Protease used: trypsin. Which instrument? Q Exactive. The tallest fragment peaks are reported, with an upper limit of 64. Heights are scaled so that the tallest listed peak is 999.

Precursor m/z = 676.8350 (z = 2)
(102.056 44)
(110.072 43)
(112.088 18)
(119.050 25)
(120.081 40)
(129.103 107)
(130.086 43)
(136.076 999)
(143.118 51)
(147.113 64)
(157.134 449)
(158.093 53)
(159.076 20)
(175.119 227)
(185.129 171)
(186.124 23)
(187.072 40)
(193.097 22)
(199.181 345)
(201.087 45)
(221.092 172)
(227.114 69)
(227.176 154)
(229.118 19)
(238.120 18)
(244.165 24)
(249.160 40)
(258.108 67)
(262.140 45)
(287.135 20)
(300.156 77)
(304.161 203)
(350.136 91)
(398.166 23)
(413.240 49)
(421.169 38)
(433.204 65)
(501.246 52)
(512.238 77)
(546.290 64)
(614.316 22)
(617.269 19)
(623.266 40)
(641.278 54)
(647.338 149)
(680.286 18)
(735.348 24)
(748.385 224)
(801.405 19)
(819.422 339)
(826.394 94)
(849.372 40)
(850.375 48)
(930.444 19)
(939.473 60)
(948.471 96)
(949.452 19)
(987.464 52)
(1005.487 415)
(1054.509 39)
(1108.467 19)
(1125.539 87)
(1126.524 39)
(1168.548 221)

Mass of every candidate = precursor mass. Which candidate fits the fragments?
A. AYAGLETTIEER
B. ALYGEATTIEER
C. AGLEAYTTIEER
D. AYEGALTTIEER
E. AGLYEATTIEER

Answer B: ALYGEATTIEER. b and y ions matched: 6 for A, 11 for B, 6 for C, 7 for D and 8 for E.

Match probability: 0.99
Explained peaks: imm E at 102.056; imm R-NH3 at 112.088; imm Y at 136.076; a2 at 157.134; y1-NH3 at 158.093; int. GE-CO at 159.076; y1 at 175.119; b2 at 185.129; int. GE at 187.072; int. YG-CO at 193.097; int. EA at 201.087; int. YG at 221.092; int. GEA at 258.108; y2-NH3 at 287.135; y2 at 304.161; int. YGE at 350.136; y3 at 433.204; y4 at 546.290; y5 at 647.338; y6 at 748.385; y7-H2O at 801.405; y7 at 819.422; y8 at 948.471; y9 at 1005.487; y10 at 1168.548